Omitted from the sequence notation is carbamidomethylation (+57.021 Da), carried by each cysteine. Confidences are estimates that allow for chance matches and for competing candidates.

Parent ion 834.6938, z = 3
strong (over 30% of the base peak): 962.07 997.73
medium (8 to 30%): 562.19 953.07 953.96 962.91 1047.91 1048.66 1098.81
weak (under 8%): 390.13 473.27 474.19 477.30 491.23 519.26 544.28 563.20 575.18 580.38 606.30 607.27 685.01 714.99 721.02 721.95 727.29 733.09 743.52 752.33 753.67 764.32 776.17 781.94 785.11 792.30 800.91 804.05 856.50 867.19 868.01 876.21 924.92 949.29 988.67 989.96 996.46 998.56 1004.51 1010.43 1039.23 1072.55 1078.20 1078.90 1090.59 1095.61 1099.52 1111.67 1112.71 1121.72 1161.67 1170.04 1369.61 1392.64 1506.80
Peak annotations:
962.07  y16^2
997.73  y17^2
562.19  b5-H2O
1047.91  y18^2
953.07  y16-H2O^2
1098.81  y19^2
491.23  b4-H2O
563.20  b5-H2O M+1
1078.20  b18^2
876.21  b15^2
996.46  y8
752.33  y6
1121.72  b19^2
477.30  y4
Top candidate: (fo)-MFTTAPDQVDKEDEDFQESNK, probability 75% / MFT(fo)TAPDQVDKEDEDFQESNK, probability 5%
Too few site-determining ions to place the modification firmly.
Measured neutral mass: 2501.060 Da

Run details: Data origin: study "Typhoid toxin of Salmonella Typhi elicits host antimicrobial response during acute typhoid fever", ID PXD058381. Origin (species): Homo sapiens. Sample details: material: blood plasma, immunodepleted of 14 abundant proteins. Proteolysis was carried out with trypsin. Which instrument and fragmentation? LTQ Orbitrap Elite and CID. Fragments were measured at unit resolution, so match them within 0.5 m/z.